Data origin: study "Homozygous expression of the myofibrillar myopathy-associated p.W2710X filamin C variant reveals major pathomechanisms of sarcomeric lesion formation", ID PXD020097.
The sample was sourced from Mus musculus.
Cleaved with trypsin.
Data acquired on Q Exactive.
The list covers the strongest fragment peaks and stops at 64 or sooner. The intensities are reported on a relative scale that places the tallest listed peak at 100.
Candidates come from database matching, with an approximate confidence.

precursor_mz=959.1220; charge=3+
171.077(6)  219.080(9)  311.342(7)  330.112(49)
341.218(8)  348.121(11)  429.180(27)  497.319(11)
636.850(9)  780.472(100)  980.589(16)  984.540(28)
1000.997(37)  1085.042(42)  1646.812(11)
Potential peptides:
#1 DMTVMEPAPAWFEC(+57.02)ETSIPSVRPPK (highly likely)
Modifications: carbamidomethylation on C14
Molecular formula: C127H195N31O39S3
Calculated mass: 2874.3391 Da
Mass error: +1.8 ppm
Share of listed intensity explained: 86%
Backbone bonds with an ion: 8 of 24
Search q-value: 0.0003
Order not fixed by the main ion series: D1-T3, V4-E6, P7-A8, P9-W11, F12-T16, S17-I18, P19-V21, P23-K25
Matched peaks:
219.080,a2
330.112,b3-H2O
341.218,y3
348.121,b3
429.180,b4-H2O
497.319,y4
780.472,y7
980.589,y9
1000.997,y17++
1085.042,y19++
1646.812,y14